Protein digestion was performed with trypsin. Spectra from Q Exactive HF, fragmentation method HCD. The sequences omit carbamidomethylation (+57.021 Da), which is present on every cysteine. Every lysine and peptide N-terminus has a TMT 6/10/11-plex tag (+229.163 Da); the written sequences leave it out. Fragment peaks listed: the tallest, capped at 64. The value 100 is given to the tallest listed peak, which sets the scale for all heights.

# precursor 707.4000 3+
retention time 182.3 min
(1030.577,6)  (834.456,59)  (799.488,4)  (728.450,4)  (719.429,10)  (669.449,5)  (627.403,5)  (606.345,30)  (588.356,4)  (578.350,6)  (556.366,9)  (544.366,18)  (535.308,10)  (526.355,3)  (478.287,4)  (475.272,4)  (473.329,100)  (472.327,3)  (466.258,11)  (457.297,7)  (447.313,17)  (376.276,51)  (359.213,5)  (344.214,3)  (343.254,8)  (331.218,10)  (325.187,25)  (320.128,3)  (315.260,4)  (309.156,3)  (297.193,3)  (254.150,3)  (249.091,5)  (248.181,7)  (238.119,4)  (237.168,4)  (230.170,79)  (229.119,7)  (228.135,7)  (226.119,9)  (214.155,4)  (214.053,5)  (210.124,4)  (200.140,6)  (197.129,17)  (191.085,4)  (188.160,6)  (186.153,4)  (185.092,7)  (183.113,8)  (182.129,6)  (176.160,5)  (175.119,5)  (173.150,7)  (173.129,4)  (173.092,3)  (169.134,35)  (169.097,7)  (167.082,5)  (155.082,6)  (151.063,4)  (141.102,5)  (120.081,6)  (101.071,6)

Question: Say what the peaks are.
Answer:
376.276: y1
473.329: y2
237.168: y2²⁺
544.366: y3
331.218: b1
478.287: b2
535.308: b3
606.345: b4
719.429: b5
834.456: b6
1030.577: b8
526.355: y3-H2O
627.403: y4-CH4SO
728.450: y5-CH4SO
799.488: y6-CH4SO
578.350: a4
141.102: internal-AP-CO
155.082: internal-AT-H2O
169.097: internal-AP
169.134: internal-PV-CO
173.092: internal-AT
197.129: internal-PV
200.140: internal-VQ-CO
228.135: internal-VQ
229.119: internal-LD
249.091: internal-TM(+15.99)
320.128: internal-ATM(+15.99)
325.187: internal-PVQ
101.071: Q immonium
120.081: F immonium
230.170: cleaved tag

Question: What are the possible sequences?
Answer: TFGALDPVQVATM(+15.99)APK
Confidence in the match: 99%

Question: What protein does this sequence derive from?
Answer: Isocitrate lyase (ICL1, R1C144), residues 101 to 116.

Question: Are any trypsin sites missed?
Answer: Count: 0.

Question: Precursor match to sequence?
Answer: The theoretical m/z is 707.3990, which gives an error of +1.3 ppm.